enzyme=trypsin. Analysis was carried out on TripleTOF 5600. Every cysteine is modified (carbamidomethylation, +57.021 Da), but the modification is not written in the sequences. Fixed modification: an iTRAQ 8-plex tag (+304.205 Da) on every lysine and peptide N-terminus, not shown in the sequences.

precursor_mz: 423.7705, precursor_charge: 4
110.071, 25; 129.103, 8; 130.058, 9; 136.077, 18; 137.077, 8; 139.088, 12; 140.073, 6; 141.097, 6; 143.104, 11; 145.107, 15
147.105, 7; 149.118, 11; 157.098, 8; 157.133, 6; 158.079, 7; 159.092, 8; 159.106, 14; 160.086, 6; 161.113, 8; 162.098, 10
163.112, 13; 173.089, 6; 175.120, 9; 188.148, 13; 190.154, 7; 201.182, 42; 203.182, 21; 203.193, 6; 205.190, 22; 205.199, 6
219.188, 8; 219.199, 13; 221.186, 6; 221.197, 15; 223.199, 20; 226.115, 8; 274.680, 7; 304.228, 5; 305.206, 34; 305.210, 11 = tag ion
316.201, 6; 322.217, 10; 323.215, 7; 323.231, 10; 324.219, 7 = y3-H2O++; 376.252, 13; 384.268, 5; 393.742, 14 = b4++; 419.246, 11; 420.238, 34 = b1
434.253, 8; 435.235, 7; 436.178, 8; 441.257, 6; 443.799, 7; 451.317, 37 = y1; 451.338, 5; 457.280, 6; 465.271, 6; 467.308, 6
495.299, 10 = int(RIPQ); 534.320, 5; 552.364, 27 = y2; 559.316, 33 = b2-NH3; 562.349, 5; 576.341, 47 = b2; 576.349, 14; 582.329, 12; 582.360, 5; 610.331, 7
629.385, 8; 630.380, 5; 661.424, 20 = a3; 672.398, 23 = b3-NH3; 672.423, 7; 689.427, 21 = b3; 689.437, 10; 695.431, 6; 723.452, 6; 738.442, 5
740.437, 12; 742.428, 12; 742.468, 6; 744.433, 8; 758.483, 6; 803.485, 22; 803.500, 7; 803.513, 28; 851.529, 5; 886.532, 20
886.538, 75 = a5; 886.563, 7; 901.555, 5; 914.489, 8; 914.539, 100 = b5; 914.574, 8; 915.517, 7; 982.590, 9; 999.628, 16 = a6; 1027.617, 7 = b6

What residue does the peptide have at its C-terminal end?
That is lysine (K).

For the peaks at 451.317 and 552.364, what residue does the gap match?
For a gap of 101.047, the match is threonine (T), with residue mass 101.048.

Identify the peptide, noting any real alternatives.
1. DRIPQILTK - 0.99

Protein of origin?
Sugar phosphate phosphatase (ARMT1, A0ABI7Y3S6), residues 24 to 32.

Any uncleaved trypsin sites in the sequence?
The chain stayed uncut after R2, which makes 1.

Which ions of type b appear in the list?
b1, b2, b3, b4, b5 and b6.

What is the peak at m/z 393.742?
The peak at m/z 393.742 comes from b4++, that is, the first 4 residues (DRIP), charge 2+.